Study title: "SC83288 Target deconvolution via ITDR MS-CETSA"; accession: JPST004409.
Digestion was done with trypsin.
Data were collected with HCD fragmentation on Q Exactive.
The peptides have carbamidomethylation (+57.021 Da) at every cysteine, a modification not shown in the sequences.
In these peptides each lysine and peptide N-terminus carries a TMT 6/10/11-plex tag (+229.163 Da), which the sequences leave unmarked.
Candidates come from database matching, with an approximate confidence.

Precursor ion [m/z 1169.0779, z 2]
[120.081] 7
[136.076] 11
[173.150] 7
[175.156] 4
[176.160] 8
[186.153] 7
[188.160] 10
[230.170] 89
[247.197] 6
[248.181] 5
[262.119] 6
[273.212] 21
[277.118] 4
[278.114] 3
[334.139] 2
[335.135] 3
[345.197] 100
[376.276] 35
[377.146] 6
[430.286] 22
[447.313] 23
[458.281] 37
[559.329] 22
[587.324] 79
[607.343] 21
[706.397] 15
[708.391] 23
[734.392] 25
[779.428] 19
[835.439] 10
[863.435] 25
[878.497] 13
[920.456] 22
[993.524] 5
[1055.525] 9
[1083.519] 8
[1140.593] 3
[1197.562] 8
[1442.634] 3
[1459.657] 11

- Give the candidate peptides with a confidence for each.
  {"DLEFEGYNFDVATCAK": 0.99}

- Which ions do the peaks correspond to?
  120.08 -> imm(F), 136.08 -> imm(Y), 230.17 -> tag ion, 262.12 -> internal-NF, 277.12 -> internal-EF, 278.11 -> internal-YN, 334.14 -> internal-FEG, 335.14 -> internal-GYN, 345.20 -> b1, 376.28 -> y1, 377.15 -> internal-NFD, 430.29 -> a2, 447.31 -> y2, 458.28 -> b2, 559.33 -> a3, 587.32 -> b3, 607.34 -> y3, 706.40 -> a4, 708.39 -> y4, 734.39 -> b4, 779.43 -> y5, 835.44 -> a5, 863.44 -> b5, 878.50 -> y6, 920.46 -> b6, 993.52 -> y7, 1055.53 -> a7, 1083.52 -> b7, 1140.59 -> y8, 1197.56 -> b8, 1442.63 -> b10-NH3, 1459.66 -> b10

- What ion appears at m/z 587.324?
  The ion b3 accounts for m/z 587.324: the first 3 residues (DLE), charge 1+.